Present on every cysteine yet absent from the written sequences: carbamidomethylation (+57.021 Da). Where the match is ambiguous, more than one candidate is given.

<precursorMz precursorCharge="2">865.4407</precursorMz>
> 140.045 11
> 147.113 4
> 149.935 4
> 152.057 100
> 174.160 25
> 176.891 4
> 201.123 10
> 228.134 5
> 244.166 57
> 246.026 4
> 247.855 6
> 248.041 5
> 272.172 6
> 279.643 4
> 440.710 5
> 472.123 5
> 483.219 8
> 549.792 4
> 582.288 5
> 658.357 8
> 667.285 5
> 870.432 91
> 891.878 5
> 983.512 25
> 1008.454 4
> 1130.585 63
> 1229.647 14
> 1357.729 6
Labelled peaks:
  272.172 y2 +PR
  658.357 y6
  870.432 y8 +PD
  983.512 y9 +L
  1130.585 y10 +F
  1229.647 y11 +V
  1357.729 y12 +Q
  483.219 b5-H2O
  582.288 b6-H2O
  228.134 int(VQ)
Putative peptide: EGSVQVFLPDESAVPR [90%]
PTMs: none
Elemental formula: C76H120N20O26
Monoisotopic mass: 1728.8683 Da
Bond coverage: 7 of 15
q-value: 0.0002
From protein: Extracellular serine/threonine protein kinase CeFam20 (famk-1, Q9XTW2)
Organism: Caenorhabditis elegans
Residues whose order the peaks leave open: E1-V4, P9-D10, E11-V14, P15-R16

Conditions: Taxonomy: Caenorhabditis elegans. Experimental condition: material: whole worm lysate, RNA bait pulldown; time: gravid adult; medium: NGM plates with E. coli HB101. Protease used: trypsin. The peptides were measured on Q Exactive. These are deconvoluted peaks, so an ion of higher charge, the precursor included, can appear at its 1+ m/z.